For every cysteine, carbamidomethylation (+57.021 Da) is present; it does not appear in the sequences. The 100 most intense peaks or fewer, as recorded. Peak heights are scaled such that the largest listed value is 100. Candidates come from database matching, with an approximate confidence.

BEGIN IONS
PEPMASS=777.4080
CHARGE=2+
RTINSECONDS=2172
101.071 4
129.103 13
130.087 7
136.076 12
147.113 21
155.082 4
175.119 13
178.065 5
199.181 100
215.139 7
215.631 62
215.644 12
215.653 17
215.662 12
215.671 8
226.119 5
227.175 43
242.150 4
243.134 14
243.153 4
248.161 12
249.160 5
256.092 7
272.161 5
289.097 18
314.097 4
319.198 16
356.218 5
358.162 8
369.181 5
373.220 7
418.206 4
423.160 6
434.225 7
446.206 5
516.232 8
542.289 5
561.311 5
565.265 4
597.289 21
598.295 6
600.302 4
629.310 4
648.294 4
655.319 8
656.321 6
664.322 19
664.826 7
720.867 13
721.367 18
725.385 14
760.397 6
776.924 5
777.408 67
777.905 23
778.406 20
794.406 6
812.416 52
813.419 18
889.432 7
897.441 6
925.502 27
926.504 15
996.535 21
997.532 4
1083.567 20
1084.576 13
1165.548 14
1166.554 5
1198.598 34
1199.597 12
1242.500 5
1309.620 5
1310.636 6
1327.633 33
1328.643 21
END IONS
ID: LLEDSALSKYDATK (confidence 99%)
Formula: C68H112N16O25
Theoretical neutral mass: 1552.7985 Da
Error: +1.9 ppm
Share of listed intensity explained: 73%
Measured neutral mass: 1552.801 Da
Order not fixed by the main ion series: none
Explained peaks:
y1 +K	147.113
y2 +T	248.161
y3 +A	319.198
y4 +D	434.225
y5 +Y	597.289
y6 +K	725.385
y7 +S	812.416
y8 +L	925.502
y9 +A	996.535
y10 +S	1083.567
y10^2+	542.289
y11 +D	1198.598
y12 +E	1327.633
y12^2+	664.322
y13^2+ +L	720.867
b2 +LL	227.175
b3 +E	356.218
b6 +DSA	629.310
y1-H2O	129.103
y1-NH3	130.087
y7-H2O	794.406
y12-H2O	1309.620
y12-H2O^2+	655.319
a2	199.181
prec^2+	777.408
int LE-CO	215.139
int LE	243.134
int SAL	272.161
int LED	358.162
immonium Y	136.076
y5 M+1	598.295
y12^2+ M+1	664.826
y13^2+ M+1	721.367
prec^2+ M+1	777.905
prec^2+ M+2	778.406
y7 M+1	813.419
y8 M+1	926.504
y9 M+1	997.532
y10 M+1	1084.576
y11 M+1	1199.597
y12 M+1	1328.643

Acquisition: Conditions of this sample: material: SDS-PAGE gel band of immunoprecipitate; treatment: immunoprecipitation with monoclonal antibody; extract: antibody pull-down, in-gel digest. Proteolytic enzyme: trypsin. For these spectra the fragmentation method was HCD.